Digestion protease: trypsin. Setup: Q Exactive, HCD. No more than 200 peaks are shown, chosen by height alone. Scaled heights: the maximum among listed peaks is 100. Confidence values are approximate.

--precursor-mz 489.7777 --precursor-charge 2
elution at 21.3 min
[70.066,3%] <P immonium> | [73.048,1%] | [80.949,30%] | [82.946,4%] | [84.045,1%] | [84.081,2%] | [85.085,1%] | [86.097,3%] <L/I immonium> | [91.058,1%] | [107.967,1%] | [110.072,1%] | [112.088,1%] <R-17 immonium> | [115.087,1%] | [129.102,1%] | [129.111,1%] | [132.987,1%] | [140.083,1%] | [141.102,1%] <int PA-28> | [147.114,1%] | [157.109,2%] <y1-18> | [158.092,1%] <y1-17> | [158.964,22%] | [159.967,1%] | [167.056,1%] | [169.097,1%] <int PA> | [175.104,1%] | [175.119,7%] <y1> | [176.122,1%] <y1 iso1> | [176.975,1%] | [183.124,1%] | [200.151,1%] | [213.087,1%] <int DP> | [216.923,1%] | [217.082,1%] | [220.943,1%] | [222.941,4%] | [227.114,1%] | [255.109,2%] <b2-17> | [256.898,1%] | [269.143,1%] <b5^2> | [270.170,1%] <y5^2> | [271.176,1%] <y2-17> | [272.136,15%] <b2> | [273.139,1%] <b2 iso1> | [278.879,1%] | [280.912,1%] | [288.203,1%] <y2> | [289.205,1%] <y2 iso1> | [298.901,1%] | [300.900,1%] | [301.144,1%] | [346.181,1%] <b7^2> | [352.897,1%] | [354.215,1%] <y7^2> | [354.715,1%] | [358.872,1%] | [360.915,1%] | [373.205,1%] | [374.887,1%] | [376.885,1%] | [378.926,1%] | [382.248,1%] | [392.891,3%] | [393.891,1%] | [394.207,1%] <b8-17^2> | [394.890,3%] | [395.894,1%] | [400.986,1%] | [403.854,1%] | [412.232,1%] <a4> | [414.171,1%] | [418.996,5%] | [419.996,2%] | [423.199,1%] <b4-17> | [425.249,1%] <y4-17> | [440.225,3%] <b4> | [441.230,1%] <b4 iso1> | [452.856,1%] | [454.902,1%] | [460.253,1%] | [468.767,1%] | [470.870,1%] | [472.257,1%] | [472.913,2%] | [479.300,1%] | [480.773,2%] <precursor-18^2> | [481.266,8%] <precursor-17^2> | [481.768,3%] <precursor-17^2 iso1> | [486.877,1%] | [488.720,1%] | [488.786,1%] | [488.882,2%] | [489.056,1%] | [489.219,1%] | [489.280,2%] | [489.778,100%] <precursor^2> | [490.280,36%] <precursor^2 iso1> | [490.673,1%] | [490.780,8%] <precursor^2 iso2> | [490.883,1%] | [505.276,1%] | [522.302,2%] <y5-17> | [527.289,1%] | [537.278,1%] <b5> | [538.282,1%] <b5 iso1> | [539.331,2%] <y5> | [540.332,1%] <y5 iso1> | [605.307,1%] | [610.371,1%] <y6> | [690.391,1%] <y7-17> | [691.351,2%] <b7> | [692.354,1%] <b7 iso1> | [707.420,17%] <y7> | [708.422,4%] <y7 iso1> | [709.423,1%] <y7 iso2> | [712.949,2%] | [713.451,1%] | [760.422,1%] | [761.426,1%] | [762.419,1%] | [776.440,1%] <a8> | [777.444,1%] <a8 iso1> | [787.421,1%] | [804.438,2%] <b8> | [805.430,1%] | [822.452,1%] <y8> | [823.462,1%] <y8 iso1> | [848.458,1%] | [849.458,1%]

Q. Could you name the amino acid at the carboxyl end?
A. R, that is, arginine.

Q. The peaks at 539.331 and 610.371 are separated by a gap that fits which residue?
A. Taking the difference yields 71.040, in agreement with alanine (A), residue mass 71.037.

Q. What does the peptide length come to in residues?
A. The peptide has 9 residues.

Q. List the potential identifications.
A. RDPAPPGLR
Probability: 99%